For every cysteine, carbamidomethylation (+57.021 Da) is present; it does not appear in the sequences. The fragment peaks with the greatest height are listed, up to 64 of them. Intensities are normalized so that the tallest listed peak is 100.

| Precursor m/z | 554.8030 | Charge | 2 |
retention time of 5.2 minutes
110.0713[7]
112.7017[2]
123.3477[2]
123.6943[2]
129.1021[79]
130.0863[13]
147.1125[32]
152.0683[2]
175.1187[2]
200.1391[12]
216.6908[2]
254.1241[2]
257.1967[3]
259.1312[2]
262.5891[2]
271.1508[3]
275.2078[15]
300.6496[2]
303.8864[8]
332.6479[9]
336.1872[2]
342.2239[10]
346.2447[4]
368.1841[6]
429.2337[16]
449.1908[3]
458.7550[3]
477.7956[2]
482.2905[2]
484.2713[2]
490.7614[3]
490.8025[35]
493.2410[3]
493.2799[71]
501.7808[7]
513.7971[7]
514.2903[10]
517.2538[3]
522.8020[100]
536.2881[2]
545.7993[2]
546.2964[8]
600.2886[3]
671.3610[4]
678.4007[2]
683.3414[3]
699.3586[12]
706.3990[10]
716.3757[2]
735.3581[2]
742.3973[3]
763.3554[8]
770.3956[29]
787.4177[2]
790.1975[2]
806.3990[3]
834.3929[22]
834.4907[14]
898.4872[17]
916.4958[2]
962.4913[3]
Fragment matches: y1-H2O 129.1021; y1-NH3 130.0863; y1 147.1125; b2-NH3 254.1241; y2-H2O 257.1967; b4 2+ 259.1312; b2 271.1508; y2 275.2078; b5 2+ 332.6479; a3 342.2239; y3 346.2447; b4 517.2538; precursor-CH4SO 2+ 522.8020; precursor-H2O 2+ 545.7993; b5-CH4SO 600.2886; b6-CH4SO 699.3586; a6 735.3581; b6 763.3554; b7-CH4SO 770.3956; a7 806.3990; b7 834.3929; b8-CH4SO 898.4872; b8 962.4913
Putative peptide: NRVM(ox)M(ox)VAKK 99%
Monoisotopic mass: 1107.5893 Da | Precursor error: +2.0 ppm | Explained intensity: 58% | Protein: Protein disulfide-isomerase A3 (PDIA3, P30101) | Position in protein: 281-289 | Organism: Homo sapiens | Residues the ladder does not order: N1-R2, V3-M4

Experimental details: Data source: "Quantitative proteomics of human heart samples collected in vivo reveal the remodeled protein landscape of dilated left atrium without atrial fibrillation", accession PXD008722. This sample is of Homo sapiens origin. Conditions of this sample: material: right atrium biopsy; clinical group: mitral valve regurgitation; fraction: 10. Cleaved with trypsin. Precursors were fragmented using HCD; instrument: Q Exactive.